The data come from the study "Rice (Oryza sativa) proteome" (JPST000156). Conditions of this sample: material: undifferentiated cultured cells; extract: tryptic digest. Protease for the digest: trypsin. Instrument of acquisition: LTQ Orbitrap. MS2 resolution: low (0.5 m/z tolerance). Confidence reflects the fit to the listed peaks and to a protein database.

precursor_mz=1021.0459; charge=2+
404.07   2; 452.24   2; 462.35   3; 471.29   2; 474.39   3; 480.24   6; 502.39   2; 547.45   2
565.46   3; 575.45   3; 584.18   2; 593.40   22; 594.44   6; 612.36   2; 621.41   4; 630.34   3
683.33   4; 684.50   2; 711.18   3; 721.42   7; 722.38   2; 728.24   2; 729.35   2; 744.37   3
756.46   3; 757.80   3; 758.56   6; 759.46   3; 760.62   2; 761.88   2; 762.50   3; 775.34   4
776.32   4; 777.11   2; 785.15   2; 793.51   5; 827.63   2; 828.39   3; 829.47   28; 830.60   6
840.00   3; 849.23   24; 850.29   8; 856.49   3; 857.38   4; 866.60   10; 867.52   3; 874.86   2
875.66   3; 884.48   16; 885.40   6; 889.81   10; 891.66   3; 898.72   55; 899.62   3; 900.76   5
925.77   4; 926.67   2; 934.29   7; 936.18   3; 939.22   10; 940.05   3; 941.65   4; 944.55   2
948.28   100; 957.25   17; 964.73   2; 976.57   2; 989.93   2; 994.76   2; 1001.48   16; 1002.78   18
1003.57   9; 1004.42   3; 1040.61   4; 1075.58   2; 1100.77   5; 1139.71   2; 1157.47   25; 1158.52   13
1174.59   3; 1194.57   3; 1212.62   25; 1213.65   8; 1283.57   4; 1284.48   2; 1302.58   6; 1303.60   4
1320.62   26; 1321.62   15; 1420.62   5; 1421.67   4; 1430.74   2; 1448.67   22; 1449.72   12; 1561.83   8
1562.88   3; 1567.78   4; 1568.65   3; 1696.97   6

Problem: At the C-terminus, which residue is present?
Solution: K (lysine).

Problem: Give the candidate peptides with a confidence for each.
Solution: LGATHLKYGVGDAHFEVVK
Posterior probability: 0.99
Runners-up: nothing close

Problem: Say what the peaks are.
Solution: y4 = 474.39, y5 = 621.41, y7 = 829.47, y8 = 944.55, y9 = 1001.48, y11 = 1157.47, y12 = 1320.62, y13 = 1448.67, y14 = 1561.83, b5 = 480.24, b6 = 593.40, b7 = 721.42, b8 = 884.48, b9 = 941.65, b10 = 1040.61, b12 = 1212.62, b13 = 1283.57, b14 = 1420.62, b15 = 1567.78, b16 = 1696.97, b17++ = 898.72, b18++ = 948.28, y12-H2O = 1302.58, y13-H2O = 1430.74, b6-H2O = 575.45, b8-H2O = 866.60, b12-H2O = 1194.57, a5 = 452.24, a8 = 856.49, b6 13C = 594.44, b7 13C = 722.38, y7 13C = 830.60, b8 13C = 885.40, y11 13C = 1158.52, b12 13C = 1213.65, b13 13C = 1284.48, y12 13C = 1321.62, b14 13C = 1421.67, y13 13C = 1449.72, y14 13C = 1562.88, b15 13C = 1568.65

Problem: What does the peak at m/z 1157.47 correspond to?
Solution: The ion at m/z 1157.47 is y11, corresponding to the last 11 residues (GVGDAHFEVVK), charge 1+.

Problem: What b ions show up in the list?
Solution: b5, b6, b7, b8, b9, b10, b12, b13, b14, b15, b16, b17 and b18.

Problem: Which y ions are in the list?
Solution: y4, y5, y7, y8, y9, y11, y12, y13 and y14.

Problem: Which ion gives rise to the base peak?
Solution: The annotation at m/z 948.28 is b18++, which stands for the first 18 residues (LGATHLKYGVGDAHFEVV), charge 2+.